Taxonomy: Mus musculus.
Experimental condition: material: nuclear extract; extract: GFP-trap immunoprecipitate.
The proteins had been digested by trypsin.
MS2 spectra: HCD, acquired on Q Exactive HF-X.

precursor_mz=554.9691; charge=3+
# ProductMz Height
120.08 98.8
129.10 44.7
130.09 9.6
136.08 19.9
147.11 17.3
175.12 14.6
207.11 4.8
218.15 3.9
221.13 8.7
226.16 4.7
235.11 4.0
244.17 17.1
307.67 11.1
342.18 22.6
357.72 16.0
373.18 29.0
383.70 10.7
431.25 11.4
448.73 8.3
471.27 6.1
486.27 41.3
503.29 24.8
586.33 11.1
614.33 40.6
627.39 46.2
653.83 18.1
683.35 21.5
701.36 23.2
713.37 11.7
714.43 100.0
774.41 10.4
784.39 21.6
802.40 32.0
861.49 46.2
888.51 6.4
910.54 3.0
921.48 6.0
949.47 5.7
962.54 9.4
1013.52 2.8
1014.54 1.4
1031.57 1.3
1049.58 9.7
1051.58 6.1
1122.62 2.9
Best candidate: RTDLQSTFSGGRIPK
Conf.: 99%
Competing matches: none in contention
Chemical formula: C71H119N23O23
Precursor mass error: +0.3 ppm
Explained intensity: 85%
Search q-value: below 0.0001
Organism: Mus musculus
Precursor neutral mass: 1661.885 Da
Residues whose order the peaks leave open: R1-D3, G10-R12
Peak annotations: 120.08 = F immonium | 129.10 = y1-H2O | 130.09 = y1-NH3 | 147.11 = y1 | 207.11 = int FS-CO | 226.16 = y2-H2O | 235.11 = int FS | 244.17 = y2 | 307.67 = b5^2+ | 342.18 = b6-H2O^2+ | 357.72 = y7^2+ | 373.18 = b3 | 431.25 = y8^2+ | 486.27 = b4 | 586.33 = a5 | 614.33 = b5 | 627.39 = y6 | 653.83 = b12^2+ | 683.35 = b6-H2O | 701.36 = b6 | 714.43 = y7 | 774.41 = a7 | 784.39 = b7-H2O | 802.40 = b7 | 861.49 = y8 | 921.48 = a8 | 949.47 = b8 | 962.54 = y9 | 1031.57 = y10-H2O | 1049.58 = y10